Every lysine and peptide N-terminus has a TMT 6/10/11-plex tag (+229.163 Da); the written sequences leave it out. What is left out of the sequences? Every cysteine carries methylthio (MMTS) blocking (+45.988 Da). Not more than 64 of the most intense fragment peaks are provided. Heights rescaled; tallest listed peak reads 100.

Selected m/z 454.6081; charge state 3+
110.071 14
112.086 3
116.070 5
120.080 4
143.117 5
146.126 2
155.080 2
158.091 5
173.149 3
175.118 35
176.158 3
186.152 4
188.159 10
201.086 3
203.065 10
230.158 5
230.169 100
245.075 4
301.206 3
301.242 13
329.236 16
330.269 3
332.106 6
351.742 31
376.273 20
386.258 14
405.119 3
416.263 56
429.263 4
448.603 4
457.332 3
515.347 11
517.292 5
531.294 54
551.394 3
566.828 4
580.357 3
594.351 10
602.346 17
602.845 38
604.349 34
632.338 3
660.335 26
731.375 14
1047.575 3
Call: VSDEAVKR - 99%
Molecular formula: C53[13C]8H106N14[15N]2O18
Bond coverage: 6 of 7
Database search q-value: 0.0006
Organism: Rattus norvegicus
Neutral mass: 1360.802 Da
Order not fixed by the main ion series: V6-K7
Fragment ions:
112.086,Imm-R-NH3
158.091,y1-NH3
175.118,y1
201.086,EA internal
203.065,SD internal
230.169,tag ion
245.075,DE internal
301.242,a1
329.236,b1
332.106,SDE internal
351.742,y4++
416.263,b2
448.603,p-H2O+++
457.332,VK internal
515.347,y2-NH3
517.292,y7++
531.294,b3
594.351,b7++
632.338,a4
660.335,b4
731.375,b5

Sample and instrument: The study's record names Mus musculus and Rattus norvegicus. Proteolysis: trypsin. MS used: Q Exactive HF.